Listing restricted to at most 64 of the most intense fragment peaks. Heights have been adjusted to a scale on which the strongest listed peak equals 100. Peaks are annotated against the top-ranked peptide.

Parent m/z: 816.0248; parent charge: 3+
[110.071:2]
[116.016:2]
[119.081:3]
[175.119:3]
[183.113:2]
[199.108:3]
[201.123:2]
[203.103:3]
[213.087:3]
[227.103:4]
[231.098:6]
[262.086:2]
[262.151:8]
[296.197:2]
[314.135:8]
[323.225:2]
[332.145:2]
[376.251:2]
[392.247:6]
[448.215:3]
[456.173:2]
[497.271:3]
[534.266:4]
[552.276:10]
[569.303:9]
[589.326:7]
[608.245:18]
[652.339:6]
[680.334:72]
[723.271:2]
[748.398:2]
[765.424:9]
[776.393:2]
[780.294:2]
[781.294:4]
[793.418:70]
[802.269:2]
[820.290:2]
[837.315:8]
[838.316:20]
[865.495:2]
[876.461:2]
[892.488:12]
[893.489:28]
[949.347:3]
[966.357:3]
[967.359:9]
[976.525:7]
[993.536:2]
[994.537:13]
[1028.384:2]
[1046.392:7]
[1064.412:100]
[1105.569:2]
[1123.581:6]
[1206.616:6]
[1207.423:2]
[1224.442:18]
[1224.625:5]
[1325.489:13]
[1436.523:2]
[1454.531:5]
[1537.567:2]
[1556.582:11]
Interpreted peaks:
- y1, 175.119
- internal-VT-18, 183.113
- internal-PE-28, 199.108
- internal-VT, 201.123
- internal-TE-28, 203.103
- internal-TE-18, 213.087
- internal-PE, 227.103
- internal-TE, 231.098
- internal-TC(cam), 262.086
- y2, 262.151
- internal-TET-18, 314.135
- internal-TET, 332.145
- b1, 392.247
- y4, 448.215
- internal-PEGGD, 456.173
- b2-18, 534.266
- b2, 552.276
- y5, 608.245
- a3, 652.339
- b3, 680.334
- y6, 723.271
- a4, 765.424
- b4-17, 776.393
- y7, 780.294
- b4, 793.418
- y8-17, 820.290
- y8, 837.315
- b5, 892.488
- y9, 966.357
- b6, 993.536
- y10-17, 1046.392
First choice: (tmtpro)-SC(cam)QLVTETC(cam)PEGGDC(cam)GESR (near certain)
Modifications: a TMTpro tag on the N-terminus, carbamidomethylation on C2, carbamidomethylation on C9 and carbamidomethylation on C15
Explained intensity: 49%
Bonds covered: 14 of 18
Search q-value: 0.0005
Observed mass: 2445.053 Da

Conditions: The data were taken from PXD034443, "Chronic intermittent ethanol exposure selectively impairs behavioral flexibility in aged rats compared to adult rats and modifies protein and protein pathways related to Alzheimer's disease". The biological material was derived from Rattus norvegicus. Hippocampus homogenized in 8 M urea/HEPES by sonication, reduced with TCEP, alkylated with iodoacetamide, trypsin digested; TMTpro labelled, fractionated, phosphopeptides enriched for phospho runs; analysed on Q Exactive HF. Sample details: material: hippocampus; time: young adult (8 weeks old at start); tmt mix: ethanol gavage and water gavage rats; fraction: 9. The sample was digested using trypsin. Analysis was carried out on Q Exactive HF.